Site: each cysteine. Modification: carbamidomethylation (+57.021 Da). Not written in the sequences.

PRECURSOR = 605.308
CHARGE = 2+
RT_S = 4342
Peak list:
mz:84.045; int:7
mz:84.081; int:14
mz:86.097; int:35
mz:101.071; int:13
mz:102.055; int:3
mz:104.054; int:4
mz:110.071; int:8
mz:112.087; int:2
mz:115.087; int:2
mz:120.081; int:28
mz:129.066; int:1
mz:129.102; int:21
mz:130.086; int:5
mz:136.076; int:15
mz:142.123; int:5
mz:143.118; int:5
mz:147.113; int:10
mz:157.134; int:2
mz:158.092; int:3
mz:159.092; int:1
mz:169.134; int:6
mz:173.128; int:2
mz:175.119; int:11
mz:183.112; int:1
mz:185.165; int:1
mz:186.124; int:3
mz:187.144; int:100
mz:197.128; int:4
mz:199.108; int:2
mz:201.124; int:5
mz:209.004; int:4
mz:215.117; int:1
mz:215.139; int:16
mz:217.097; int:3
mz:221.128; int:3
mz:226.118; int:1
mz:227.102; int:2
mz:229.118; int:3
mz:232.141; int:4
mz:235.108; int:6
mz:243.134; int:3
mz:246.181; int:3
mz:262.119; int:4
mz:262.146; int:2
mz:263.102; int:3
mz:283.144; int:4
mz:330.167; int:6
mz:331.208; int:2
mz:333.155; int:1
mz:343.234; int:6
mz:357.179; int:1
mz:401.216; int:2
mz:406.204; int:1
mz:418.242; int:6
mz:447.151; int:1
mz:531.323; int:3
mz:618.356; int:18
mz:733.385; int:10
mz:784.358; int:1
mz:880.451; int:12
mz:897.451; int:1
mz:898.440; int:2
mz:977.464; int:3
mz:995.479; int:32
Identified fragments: y_1 +R (175.119), y_2 +G (232.141), y_3 +V (331.208), y_4 +S (418.242), y_5 +L (531.323), y_6 +S (618.356), y_7 +D (733.385), y_8 +F (880.451), y_9 +D (995.479), b_2 +TI (215.139), b_3 +D (330.167), y_1-NH3 (158.092), y_4-NH3 (401.216), y_9-H2O (977.464), b_2-H2O (197.128), a_2 (187.144), int(SL-CO) (173.128), int(SL-H2O) (183.112), int(SL) (201.124), int(ID) (229.118), int(DF-CO) (235.108), int(DF) (263.102), immonium L/I (86.097), immonium R-NH3 (112.087), immonium F (120.081)
Assignment: TIDFDSLSVGR
How sure: 99%
Close rivals: none in contention
Chemical formula: C52H84N14O19
Monoisotopic mass: 1208.6037 Da
Matched intensity: 65%
Bonds covered: 9 of 10
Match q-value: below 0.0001
Source protein: Dihydropyrimidinase-related protein 2 (DPYSL2, A0ABI7XY36)
Location: 49-59
Protein's organism: Felis catus
Measured neutral mass: 1208.601 Da
Stretches of unproven order: T1-I2

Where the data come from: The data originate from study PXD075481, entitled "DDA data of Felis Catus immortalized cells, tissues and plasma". Species of origin: Felis catus. Sample details: material: brain tissue; health: healthy. The protein sample was treated with trypsin for digestion. Acquired on Q Exactive HF with HCD.